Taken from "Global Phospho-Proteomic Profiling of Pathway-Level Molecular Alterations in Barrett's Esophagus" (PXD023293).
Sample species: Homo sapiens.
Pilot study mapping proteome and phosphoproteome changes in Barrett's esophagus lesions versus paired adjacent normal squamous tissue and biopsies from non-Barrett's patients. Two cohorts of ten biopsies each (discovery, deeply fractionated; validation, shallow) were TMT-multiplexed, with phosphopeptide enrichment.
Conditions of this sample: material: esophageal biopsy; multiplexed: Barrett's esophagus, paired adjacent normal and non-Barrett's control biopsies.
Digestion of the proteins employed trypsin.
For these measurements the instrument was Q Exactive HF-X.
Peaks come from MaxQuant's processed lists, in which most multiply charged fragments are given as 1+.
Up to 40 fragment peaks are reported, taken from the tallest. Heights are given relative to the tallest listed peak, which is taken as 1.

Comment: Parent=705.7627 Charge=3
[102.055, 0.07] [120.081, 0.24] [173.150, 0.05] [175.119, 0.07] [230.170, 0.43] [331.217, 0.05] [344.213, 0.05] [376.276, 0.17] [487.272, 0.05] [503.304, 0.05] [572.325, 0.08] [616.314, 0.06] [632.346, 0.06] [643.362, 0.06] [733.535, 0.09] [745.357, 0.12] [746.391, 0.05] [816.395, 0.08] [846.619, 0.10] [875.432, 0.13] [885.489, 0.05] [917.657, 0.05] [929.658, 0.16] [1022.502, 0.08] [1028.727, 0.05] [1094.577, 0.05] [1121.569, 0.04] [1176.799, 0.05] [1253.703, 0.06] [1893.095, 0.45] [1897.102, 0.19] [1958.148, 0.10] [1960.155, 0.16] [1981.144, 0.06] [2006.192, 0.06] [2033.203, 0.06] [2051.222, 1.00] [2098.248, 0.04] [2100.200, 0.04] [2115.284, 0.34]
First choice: [TMT6plex]-NLDALENAQAIK[TMT6plex]K[TMT6plex]
ID confidence: probable, 90%
Modifications: a TMT 6/10/11-plex tag on the N-terminus, a TMT 6/10/11-plex tag on K12 and a TMT 6/10/11-plex tag on K13; Elemental formula: C85[13C]12H166N21[15N]3O27; Theoretical neutral mass: 2114.2668 Da; Bonds covered: 8 of 12; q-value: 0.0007; Source protein: NLR family member X1 (NLRX1, Q86UT6); Location: 648-660; Observed mass: 2114.266 Da
Matched peaks: 376.276 [y1], 733.535 [y2], 846.619 [y3], 917.657 [y4], 344.213 [b1], 572.325 [b3], 643.362 [b4], 885.489 [b6], 2115.284 [p], 102.055 [imm E], 230.170 [whole tag]